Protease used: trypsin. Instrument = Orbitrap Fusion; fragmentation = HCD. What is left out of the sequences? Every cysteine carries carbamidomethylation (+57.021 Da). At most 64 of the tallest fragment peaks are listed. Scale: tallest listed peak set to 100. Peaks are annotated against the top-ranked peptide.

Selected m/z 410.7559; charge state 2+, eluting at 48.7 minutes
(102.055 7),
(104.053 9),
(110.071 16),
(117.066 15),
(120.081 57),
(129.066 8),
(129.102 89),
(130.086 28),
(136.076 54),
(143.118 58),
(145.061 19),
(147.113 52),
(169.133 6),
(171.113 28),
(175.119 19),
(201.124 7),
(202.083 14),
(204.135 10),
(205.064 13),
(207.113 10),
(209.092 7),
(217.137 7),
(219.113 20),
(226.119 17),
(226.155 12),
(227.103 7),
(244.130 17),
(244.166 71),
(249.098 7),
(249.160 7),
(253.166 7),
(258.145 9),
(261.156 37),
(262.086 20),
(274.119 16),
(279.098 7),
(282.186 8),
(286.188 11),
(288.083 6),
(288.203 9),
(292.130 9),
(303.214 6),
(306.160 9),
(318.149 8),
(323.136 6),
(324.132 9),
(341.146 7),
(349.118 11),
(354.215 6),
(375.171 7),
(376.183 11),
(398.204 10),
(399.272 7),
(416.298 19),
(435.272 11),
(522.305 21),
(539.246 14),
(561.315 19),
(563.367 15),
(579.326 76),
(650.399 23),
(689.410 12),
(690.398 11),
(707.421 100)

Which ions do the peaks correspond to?
y1 +K (147.11), y2 +R (303.21), y3 +L (416.30), y4 +F (563.37), y4 2+ (282.19), y5 +S (650.40), y6 +G (707.42), y6 2+ (354.22), b2 +IG (171.11), b3 +S (258.15), y1-H2O (129.10), y1-NH3 (130.09), y2-NH3 (286.19), y3-NH3 (399.27), y6-H2O (689.41), y6-NH3 (690.40), a2 (143.12), internal-GSF-H2O (274.12), internal-GSF (292.13), immonium F (120.08)

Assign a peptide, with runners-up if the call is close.
IGSFLRK
Assignment confidence: very strong, 99%
Could also be: none

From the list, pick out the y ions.
y1, y2, y3, y4, y5 and y6.

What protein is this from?
Bacterial sugar transferase (wcfS, D5RFH4), residues 80 to 86.

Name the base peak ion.
m/z 707.421 represents y6, namely the last 6 residues (GSFLRK), charge 1+.

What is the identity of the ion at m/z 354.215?
Ion: y6 2+. m/z: 354.215. Corresponds to the last 6 residues (GSFLRK), charge 2+.